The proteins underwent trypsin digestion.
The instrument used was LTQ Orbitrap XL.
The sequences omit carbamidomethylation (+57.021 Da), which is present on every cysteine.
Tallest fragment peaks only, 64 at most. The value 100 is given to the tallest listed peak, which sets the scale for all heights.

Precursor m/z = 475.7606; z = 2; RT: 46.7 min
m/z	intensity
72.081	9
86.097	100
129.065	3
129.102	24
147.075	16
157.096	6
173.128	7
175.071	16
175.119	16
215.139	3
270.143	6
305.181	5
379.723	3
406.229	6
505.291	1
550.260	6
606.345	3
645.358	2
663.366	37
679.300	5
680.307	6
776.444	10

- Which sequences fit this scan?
  #1 SSLGTVTTGK (confidence 99%)

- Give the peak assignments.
  86.097 -> imm(L/I) | 663.366 -> y7 | 129.102 -> y1-18 | 147.075 -> a2 | 175.071 -> b2 | 776.444 -> y8 | 72.081 -> imm(V) | 270.143 -> b3-18 | 406.229 -> y4 | 305.181 -> y3 | 606.345 -> y6 | 379.723 -> y8-18(2+) | 645.358 -> y7-18